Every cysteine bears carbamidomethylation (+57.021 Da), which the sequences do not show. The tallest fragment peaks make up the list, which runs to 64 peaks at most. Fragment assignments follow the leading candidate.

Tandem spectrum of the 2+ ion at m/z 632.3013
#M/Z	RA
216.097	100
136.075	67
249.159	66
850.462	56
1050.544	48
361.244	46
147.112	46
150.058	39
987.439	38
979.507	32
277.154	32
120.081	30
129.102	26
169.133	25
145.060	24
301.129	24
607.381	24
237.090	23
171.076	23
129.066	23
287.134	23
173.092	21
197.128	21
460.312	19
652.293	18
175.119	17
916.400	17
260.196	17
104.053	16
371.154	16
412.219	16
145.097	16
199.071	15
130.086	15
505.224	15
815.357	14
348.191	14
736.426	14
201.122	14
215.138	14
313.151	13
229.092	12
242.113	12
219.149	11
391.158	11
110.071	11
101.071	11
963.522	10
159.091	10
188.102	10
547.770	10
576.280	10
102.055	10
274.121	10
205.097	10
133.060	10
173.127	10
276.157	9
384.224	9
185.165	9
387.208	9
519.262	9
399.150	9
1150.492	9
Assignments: immonium E at 102.055, immonium F at 120.081, y(1)-18 at 129.102, y(1)-17 at 130.086, immonium Y at 136.075, y(1) at 147.112, a(2) at 249.159, y(2) at 276.157, b(2) at 277.154, b(3) at 348.191, y(5) at 505.224, y(6) at 652.293, y(7) at 815.357, y(8) at 916.400, y(9) at 987.439, y(10) at 1150.492
Suggested sequence: IYATYFGGDEK, probability 99%
Modified residues: none
Precursor mass error: +4.8 ppm
Share of listed intensity explained: 31%
Cleavages seen: 8 of 10
Neutral mass: 1262.588 Da
Residues whose order the peaks leave open: G7-D9

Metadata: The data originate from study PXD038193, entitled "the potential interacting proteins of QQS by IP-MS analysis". Taxon: Arabidopsis thaliana. The protease used was trypsin. Spectra were recorded on LTQ using HCD fragmentation.